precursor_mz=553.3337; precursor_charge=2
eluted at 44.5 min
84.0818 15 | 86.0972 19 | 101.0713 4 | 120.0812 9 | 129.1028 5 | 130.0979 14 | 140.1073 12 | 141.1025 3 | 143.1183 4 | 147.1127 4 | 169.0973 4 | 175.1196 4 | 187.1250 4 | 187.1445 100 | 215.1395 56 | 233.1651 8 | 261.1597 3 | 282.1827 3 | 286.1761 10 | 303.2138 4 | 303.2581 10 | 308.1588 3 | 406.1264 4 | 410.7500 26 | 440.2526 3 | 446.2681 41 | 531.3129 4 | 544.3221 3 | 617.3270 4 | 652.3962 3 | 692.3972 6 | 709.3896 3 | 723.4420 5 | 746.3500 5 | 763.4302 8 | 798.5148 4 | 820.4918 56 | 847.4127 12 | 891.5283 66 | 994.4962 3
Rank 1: TLARYAVRR - 0.50 / TLAYRAVRR - 0.05
Two adjacent residues could be the other way round.
Neutral mass: 1104.653 Da
Peak labels (top candidate): 86.0972 is imm. L/I | 175.1196 is y1 | 187.1445 is a2 | 215.1395 is b2 | 286.1761 is b3 | 410.7500 is y6²⁺ | 446.2681 is y7²⁺ | 820.4918 is y6 | 891.5283 is y7

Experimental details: The biological source of the sample is Homo sapiens. The sample: run type: blank. Proteolysis: trypsin. The peptide ions were fragmented by HCD; the mass spectrometer was Q Exactive HF.